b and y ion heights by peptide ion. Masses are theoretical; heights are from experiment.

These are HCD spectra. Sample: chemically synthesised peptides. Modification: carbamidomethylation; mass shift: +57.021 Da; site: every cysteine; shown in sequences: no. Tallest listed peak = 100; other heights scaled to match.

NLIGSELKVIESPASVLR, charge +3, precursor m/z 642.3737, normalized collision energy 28
175.119 ... 2 "y1"
228.134 ... 43 "b2"
288.203 ... 1 "y2"
321.700 ... 12 "y6²⁺"
341.218 ... 24 "b3"
365.216 ... 4 "y7²⁺"
387.271 ... 1 "y3"
398.240 ... 2 "b4"
428.250 ... 1 "b8²⁺"
474.303 ... 4 "y4"
477.785 ... 1 "b9²⁺"
545.341 ... 4 "y5"
599.861 ... 5 "y11²⁺"
642.393 ... 30 "y6"
656.403 ... 6 "y12²⁺"
720.925 ... 2 "y13²⁺"
729.425 ... 21 "y7"
764.441 ... 9 "y14²⁺"
792.951 ... 85 "y15²⁺"
849.493 ... 100 "y16²⁺"
855.493 ... 2 "b8"
858.468 ... 27 "y8"
906.035 ... 1 "y17²⁺"
954.562 ... 9 "b9"
971.552 ... 20 "y9"
1067.646 ... 2 "b10"
1070.620 ... 14 "y10"
1196.688 ... 1 "b11"
1198.715 ... 4 "y11"

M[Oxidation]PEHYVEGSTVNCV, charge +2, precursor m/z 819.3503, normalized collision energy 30
278.117 ... 100 "y2"
392.160 ... 59 "y3"
523.716 ... 15 "b9²⁺"
574.240 ... 13 "b10²⁺"
674.260 ... 26 "b5"
773.329 ... 41 "b6"
902.371 ... 39 "b7"
959.393 ... 24 "b8"
1046.425 ... 15 "b9"
1147.472 ... 28 "b10"
1246.541 ... 31 "b11"
1360.584 ... 27 "b12"

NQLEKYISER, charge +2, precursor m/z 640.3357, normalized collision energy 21
175.119 ... 19 "y1"
243.109 ... 100 "b2"
356.193 ... 54 "b3"
391.194 ... 15 "y3"
485.235 ... 81 "b4"
519.285 ... 51 "y8²⁺"
583.314 ... 24 "y9²⁺"
667.341 ... 96 "y5"
795.436 ... 77 "y6"
924.479 ... 100 "y7"
1037.563 ... 82 "y8"
1105.552 ... 23 "b9"

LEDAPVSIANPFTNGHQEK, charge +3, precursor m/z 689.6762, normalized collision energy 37
147.113 ... 17 "y1"
243.134 ... 52 "b2"
358.161 ... 63 "b3"
404.214 ... 8 "y3"
429.198 ... 9 "b4"
526.251 ... 3 "b5"
529.257 ... 20 "y9²⁺"
541.273 ... 19 "y4"
598.294 ... 18 "y5"
712.337 ... 27 "y6"
813.385 ... 41 "y7"
960.453 ... 16 "y8"
1057.506 ... 100 "y9"
1171.549 ... 19 "y10"
1242.586 ... 30 "y11"
1355.684 ... 5 "b13"
1442.702 ... 14 "y13"

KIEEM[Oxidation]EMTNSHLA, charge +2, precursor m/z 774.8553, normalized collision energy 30
203.139 ... 11 "y2"
242.186 ... 20 "b2"
340.198 ... 39 "y3"
371.229 ... 21 "b3"
427.230 ... 18 "y4"
500.271 ... 9 "b4"
541.273 ... 14 "y5"
605.260 ... 20 "b10²⁺"
647.307 ... 5 "b5"
673.789 ... 100 "b11²⁺"
730.331 ... 49 "b12²⁺"
773.361 ... 15 "y7"
776.349 ... 12 "b6"
902.404 ... 16 "y8"
907.390 ... 14 "b7"
1008.438 ... 12 "b8"
1049.439 ... 10 "y9"
1122.481 ... 20 "b9"
1178.482 ... 10 "y10"
1209.513 ... 53 "b10"
1307.524 ... 18 "y11"
1420.608 ... 5 "y12"

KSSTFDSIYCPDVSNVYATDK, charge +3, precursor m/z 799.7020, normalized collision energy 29
147.113 ... 7 "y1"
182.097 ... 2 "y3²⁺"
262.140 ... 7 "y2"
363.187 ... 15 "y3"
404.214 ... 1 "b4"
434.225 ... 17 "y4"
515.248 ... 4 "b9²⁺"
551.282 ... 5 "b5"
595.263 ... 6 "b10²⁺"
597.288 ... 36 "y5"
604.793 ... 45 "y11²⁺"
666.309 ... 9 "b6"
684.809 ... 19 "y12²⁺"
696.356 ... 10 "y6"
753.341 ... 17 "b7"
794.353 ... 2 "b14²⁺"
810.399 ... 15 "y7"
851.375 ... 1 "b15²⁺"
866.425 ... 68 "b8"
897.431 ... 62 "y8"
900.909 ... 3 "b16²⁺"
996.500 ... 21 "y9"
1029.489 ... 49 "b9"
1111.527 ... 18 "y10"
1189.519 ... 24 "b10"
1208.579 ... 100 "y11"
1368.610 ... 8 "y12"
1401.599 ... 7 "b12"
1531.673 ... 2 "y13"

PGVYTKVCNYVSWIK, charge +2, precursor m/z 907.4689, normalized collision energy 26
147.113 ... 57 "y1"
155.081 ... 26 "b2"
254.150 ... 62 "b3"
260.197 ... 40 "y2"
417.213 ... 35 "b4"
446.276 ... 26 "y3"
518.261 ... 20 "b5"
533.308 ... 60 "y4"
632.377 ... 23 "y5"
641.318 ... 18 "b11²⁺"
646.356 ... 49 "b6"
684.834 ... 26 "b12²⁺"
745.424 ... 40 "b7"
777.874 ... 18 "b13²⁺"
780.898 ... 67 "y12²⁺"
830.432 ... 46 "y13²⁺"
834.416 ... 24 "b14²⁺"
858.943 ... 42 "y14²⁺"
905.455 ... 17 "b8"
909.483 ... 21 "y7"
1019.498 ... 18 "b9"
1069.514 ... 69 "y8"
1168.582 ... 100 "y9"
1182.561 ... 20 "b10"
1281.630 ... 39 "b11"
1296.677 ... 62 "y10"
1368.662 ... 30 "b12"
1397.725 ... 83 "y11"
1554.741 ... 30 "b13"
1560.788 ... 27 "y12"
1667.825 ... 19 "b14"

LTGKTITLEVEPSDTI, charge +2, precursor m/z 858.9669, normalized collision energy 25
215.139 ... 4 "b2"
233.150 ... 9 "y2"
348.177 ... 2 "y3"
400.255 ... 3 "b4"
435.209 ... 1 "y4"
479.284 ... 2 "b9²⁺"
501.303 ... 3 "b5"
528.819 ... 1 "b10²⁺"
532.261 ... 100 "y5"
593.340 ... 2 "b11²⁺"
614.387 ... 11 "b6"
661.304 ... 16 "y6"
715.435 ... 7 "b7"
742.896 ... 3 "b14²⁺"
760.372 ... 3 "y7"
793.420 ... 9 "b15²⁺"
802.425 ... 1 "y15²⁺"
828.519 ... 15 "b8"
889.415 ... 5 "y8"
957.562 ... 12 "b9"
1002.499 ... 2 "y9"
1056.630 ... 20 "b10"
1103.547 ... 2 "y10"
1185.672 ... 47 "b11"
1369.757 ... 1 "b13"
1484.784 ... 3 "b14"
1502.795 ... 1 "y14"

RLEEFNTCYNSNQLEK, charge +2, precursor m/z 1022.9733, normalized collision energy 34
147.113 ... 77 "y1"
270.192 ... 15 "b2"
276.155 ... 61 "y2"
389.239 ... 61 "y3"
399.235 ... 39 "b3"
517.298 ... 15 "y4"
528.278 ... 62 "b4"
607.269 ... 9 "b9²⁺"
631.341 ... 26 "y5"
664.290 ... 10 "b10²⁺"
675.346 ... 51 "b5"
707.806 ... 33 "b11²⁺"
718.373 ... 29 "y6"
789.389 ... 67 "b6"
828.857 ... 49 "b13²⁺"
832.416 ... 16 "y7"
890.437 ... 81 "b7"
995.479 ... 11 "y8"
1050.467 ... 100 "b8"
1155.510 ... 11 "y9"
1213.531 ... 88 "b9"
1256.558 ... 9 "y10"
1327.574 ... 91 "b10"
1414.606 ... 39 "b11"
1528.649 ... 63 "b12"
1656.707 ... 37 "b13"
1769.791 ... 15 "b14"
1898.834 ... 20 "b15"

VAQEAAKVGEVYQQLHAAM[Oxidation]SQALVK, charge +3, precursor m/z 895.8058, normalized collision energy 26
147.113 ... 43 "y1"
246.181 ... 43 "y2"
299.171 ... 29 "b3"
359.265 ... 14 "y3"
428.214 ... 29 "b4"
499.251 ... 29 "b5"
536.284 ... 43 "y10²⁺"
570.288 ... 43 "b6"
687.357 ... 14 "b13²⁺"
698.383 ... 29 "b7"
751.386 ... 14 "b14²⁺"
797.452 ... 43 "b8"
863.466 ... 43 "y8"
876.457 ... 43 "b16²⁺"
911.976 ... 43 "b17²⁺"
934.503 ... 43 "y9"
944.983 ... 100 "y17²⁺"
947.495 ... 14 "b18²⁺"
983.516 ... 14 "b10"
994.517 ... 71 "y18²⁺"
1058.565 ... 57 "y19²⁺"
1071.562 ... 43 "y10"
1082.584 ... 14 "b11"
1094.083 ... 57 "y20²⁺"
1129.602 ... 43 "y21²⁺"
1164.076 ... 29 "b22²⁺"
1194.123 ... 29 "y22²⁺"
1220.618 ... 29 "b23²⁺"
1270.152 ... 14 "b24²⁺"

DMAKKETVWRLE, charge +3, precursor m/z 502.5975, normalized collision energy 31
148.060 ... 5 "y1"
247.075 ... 21 "b2"
261.145 ... 8 "y2"
302.166 ... 3 "y4²⁺"
318.112 ... 2 "b3"
351.700 ... 4 "y5²⁺"
352.176 ... 3 "b6²⁺"
417.246 ... 18 "y3"
452.234 ... 3 "b8²⁺"
530.793 ... 17 "y8²⁺"
574.302 ... 4 "b5"
594.840 ... 19 "y9²⁺"
603.325 ... 100 "y4"
623.324 ... 6 "b10²⁺"
630.359 ... 77 "y10²⁺"
679.866 ... 3 "b11²⁺"
695.879 ... 6 "y11²⁺"
702.393 ... 26 "y5"
803.441 ... 17 "y6"
932.484 ... 11 "y7"
1060.579 ... 7 "y8"

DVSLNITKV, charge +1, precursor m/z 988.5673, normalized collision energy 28
215.103 ... 13 "b2"
246.181 ... 25 "y2"
302.135 ... 33 "b3"
347.229 ... 35 "y3"
415.219 ... 25 "b4"
460.313 ... 28 "y4"
529.262 ... 99 "b5"
574.356 ... 41 "y5"
642.346 ... 100 "b6"
687.440 ... 18 "y6"
743.393 ... 43 "b7"
774.472 ... 29 "y7"
871.488 ... 6 "b8"
873.540 ... 17 "y8"